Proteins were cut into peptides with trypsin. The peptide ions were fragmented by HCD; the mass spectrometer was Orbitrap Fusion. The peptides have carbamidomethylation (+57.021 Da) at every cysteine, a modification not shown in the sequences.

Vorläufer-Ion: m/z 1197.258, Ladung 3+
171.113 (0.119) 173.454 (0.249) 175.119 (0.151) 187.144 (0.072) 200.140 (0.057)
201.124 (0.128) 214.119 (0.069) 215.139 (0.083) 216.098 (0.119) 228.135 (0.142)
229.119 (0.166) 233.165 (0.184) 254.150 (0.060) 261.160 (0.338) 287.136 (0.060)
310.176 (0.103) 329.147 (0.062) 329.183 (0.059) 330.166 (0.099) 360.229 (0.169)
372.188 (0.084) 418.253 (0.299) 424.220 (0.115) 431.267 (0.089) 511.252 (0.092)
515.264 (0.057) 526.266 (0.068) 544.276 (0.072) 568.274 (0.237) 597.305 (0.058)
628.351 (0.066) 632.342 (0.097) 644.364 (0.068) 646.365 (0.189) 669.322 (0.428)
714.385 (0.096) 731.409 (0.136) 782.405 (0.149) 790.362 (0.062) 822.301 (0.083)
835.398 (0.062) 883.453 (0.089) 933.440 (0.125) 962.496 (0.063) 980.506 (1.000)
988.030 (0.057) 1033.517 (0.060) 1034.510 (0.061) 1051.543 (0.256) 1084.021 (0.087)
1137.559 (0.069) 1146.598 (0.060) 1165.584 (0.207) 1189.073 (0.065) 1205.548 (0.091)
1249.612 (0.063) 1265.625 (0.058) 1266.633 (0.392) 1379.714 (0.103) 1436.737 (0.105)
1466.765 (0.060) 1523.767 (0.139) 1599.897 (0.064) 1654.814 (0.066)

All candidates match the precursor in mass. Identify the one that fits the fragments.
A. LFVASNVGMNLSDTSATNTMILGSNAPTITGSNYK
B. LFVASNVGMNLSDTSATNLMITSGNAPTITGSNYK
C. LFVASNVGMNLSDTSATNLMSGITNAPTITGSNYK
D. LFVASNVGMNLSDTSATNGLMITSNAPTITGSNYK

C. The matched b and y ions number 18 for A, 20 for B, 22 for C and 19 for D.

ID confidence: confident
Annotation:
  171.113 internal VA
  187.144 internal IT-CO
  200.140 internal NL-CO
  201.124 internal LS
  214.119 internal NV
  215.139 internal IT
  216.098 internal TN
  228.135 internal NL
  233.165 a2
  261.160 b2
  287.136 internal ATN
  310.176 y2
  329.183 internal TNL
  360.229 b3
  372.188 internal VASN
  424.220 y3
  431.267 b4
  511.252 y4
  568.274 y5
  632.342 b6
  669.322 y6
  714.385 b7-NH3
  731.409 b7
  782.405 y7
  883.453 y8
  962.496 y9-H2O
  980.506 y9
  1033.517 b10
  1034.510 y10-NH3
  1051.543 y10
  1146.598 b11
  1165.584 y11
  1249.612 y12-NH3
  1266.633 y12
  1379.714 y13
  1436.737 y14
  1523.767 y15
  1654.814 y16